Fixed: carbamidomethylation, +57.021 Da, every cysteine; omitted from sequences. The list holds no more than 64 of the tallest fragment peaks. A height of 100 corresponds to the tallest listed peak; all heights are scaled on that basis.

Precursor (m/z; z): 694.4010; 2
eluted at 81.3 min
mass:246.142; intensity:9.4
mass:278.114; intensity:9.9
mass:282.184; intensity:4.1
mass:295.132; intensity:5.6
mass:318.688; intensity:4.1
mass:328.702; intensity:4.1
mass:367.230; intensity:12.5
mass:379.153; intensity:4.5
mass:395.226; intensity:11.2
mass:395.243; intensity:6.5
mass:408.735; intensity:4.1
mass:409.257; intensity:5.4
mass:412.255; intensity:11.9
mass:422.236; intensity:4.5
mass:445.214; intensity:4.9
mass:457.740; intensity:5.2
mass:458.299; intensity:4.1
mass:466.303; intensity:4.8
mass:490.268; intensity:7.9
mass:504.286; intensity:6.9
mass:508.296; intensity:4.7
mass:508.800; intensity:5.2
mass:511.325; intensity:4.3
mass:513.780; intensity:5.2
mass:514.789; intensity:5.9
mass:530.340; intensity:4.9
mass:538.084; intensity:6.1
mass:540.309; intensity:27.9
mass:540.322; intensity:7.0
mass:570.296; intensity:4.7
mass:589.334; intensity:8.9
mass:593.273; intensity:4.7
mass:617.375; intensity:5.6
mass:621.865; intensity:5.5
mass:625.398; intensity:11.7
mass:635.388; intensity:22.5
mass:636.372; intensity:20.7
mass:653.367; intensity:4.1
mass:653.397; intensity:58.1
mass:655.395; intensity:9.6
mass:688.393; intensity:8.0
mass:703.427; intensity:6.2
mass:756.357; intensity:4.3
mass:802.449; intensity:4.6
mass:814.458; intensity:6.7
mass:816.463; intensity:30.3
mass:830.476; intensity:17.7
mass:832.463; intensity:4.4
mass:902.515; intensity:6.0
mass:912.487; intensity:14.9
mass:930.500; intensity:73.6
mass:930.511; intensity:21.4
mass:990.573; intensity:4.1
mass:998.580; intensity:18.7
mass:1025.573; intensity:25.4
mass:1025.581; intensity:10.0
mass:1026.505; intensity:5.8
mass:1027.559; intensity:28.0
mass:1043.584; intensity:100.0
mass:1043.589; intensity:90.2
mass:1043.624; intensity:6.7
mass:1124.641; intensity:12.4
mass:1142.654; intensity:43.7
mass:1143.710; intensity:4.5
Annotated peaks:
246.142 → y3 +VGA
458.299 → y5 +IV
412.255 → b4
540.309 → b5 +Q
653.397 → b6 +I
816.463 → b7 +Y
930.500 → b8 +N
1043.589 → b9 +I
1142.654 → b10 +V
395.226 → b4-NH3
635.388 → b6-H2O
636.372 → b6-NH3
912.487 → b8-H2O
1025.581 → b9-H2O
1124.641 → b10-H2O
625.398 → a6
278.114 → internal YN
490.268 → internal YNIV
Leading candidate: QALVQIYNIVVGA, probability 0.99
Mods: none | Calculated mass: 1386.7871 Da | Matched intensity: 52% | Bond coverage: 7 of 12 | Neutral mass: 1386.787 Da | Cleavage: one end was not made by the enzyme

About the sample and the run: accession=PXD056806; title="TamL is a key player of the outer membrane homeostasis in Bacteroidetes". Sample from Flavobacterium johnsoniae. Experimental condition: medium: CYE medium. Proteins were proteolysed with trypsin. The instrument used was timsTOF Pro.